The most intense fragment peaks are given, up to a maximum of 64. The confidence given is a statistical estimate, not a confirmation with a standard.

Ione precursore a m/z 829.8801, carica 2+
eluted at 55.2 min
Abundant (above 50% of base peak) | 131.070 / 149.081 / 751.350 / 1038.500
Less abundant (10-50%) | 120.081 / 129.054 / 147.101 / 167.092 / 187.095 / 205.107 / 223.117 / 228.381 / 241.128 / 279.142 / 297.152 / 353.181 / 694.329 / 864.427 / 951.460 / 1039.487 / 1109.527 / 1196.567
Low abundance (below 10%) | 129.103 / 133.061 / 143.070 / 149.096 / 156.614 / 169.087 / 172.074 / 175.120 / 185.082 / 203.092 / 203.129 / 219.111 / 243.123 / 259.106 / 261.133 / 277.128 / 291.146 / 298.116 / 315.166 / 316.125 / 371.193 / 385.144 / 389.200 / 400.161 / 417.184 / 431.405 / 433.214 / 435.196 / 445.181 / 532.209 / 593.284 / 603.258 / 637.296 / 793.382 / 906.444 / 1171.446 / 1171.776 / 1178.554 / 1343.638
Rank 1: GSGGGFSASSLGGGFGGGSR - 0.99
PTMs: none; Monoisotopic mass: 1657.7445 Da; Bond coverage: 12 of 19; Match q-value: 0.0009; Protein match: Keratin, type I cytoskeletal 9 (KRT9, P35527); Organism: Homo sapiens; Neutral mass: 1657.746 Da; Residues the ladder does not order: G1-G4, G14-F15, G16-S19
Peaks accounted for:
120.081 F immonium
175.120 y1
259.106 b4
298.116 b5-H2O
315.166 internal SLGG
316.125 b5
433.214 y5
445.181 b6-H2O
532.209 b7-H2O
603.258 b8-H2O
637.296 y7
694.329 y8
751.350 y9
864.427 y10
951.460 y11
1038.500 y12
1109.527 y13
1178.554 y14-H2O
1196.567 y14
1343.638 y15

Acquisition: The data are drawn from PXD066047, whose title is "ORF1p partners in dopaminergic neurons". Species listed for the study: Homo sapiens and Mus musculus. The sample: material: differentiated dopaminergic neurons. The proteins were cleaved with trypsin. Instrument: Orbitrap Exploris 480 (fragmentation by HCD).